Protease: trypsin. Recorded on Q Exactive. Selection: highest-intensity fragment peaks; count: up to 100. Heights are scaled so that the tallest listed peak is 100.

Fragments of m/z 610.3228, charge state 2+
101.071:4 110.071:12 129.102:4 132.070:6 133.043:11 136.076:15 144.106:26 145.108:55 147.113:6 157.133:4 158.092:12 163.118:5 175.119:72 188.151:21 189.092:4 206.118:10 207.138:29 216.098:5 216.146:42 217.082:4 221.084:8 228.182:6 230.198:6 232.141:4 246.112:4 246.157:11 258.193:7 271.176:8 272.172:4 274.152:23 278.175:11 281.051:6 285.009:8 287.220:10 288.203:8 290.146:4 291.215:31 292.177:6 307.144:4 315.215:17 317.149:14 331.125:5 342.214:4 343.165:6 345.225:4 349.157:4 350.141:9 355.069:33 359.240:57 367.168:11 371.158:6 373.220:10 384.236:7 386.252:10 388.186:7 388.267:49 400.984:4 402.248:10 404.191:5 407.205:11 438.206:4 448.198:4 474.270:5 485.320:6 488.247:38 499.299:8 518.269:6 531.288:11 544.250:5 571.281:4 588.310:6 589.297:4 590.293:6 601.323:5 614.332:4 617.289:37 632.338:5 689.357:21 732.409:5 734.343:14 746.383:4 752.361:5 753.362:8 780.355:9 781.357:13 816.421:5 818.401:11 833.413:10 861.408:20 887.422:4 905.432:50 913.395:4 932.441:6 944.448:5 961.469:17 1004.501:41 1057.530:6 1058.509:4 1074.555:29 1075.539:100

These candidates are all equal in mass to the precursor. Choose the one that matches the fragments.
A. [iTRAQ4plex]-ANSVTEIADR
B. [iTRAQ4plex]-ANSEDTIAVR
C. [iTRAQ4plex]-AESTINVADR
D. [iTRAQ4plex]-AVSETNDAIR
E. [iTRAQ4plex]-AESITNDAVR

(D)
Match counts for b and y ions: 6 for A, 4 for B, 4 for C, 17 for D and 4 for E.

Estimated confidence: 99%
Ions assigned: y1 175.12, y3 359.24, cleaved tag 145.11, y8 905.43, b1 216.15, y9 1004.50, y6 689.36, a1 188.15, b7 861.41, b2 315.22, y1-17 158.09, y7 818.40, b4 531.29, b3 402.25, a7 833.41, a2 287.22, y2-17 271.18, y2 288.20, b3-18 384.24, y5 588.31, b8 932.44, p-18(2+) 601.32, TND internal 331.13, b5 632.34, y4 474.27, b5-18 614.33, b6 746.38, y8-18 887.42, y5-17 571.28, y3-17 342.21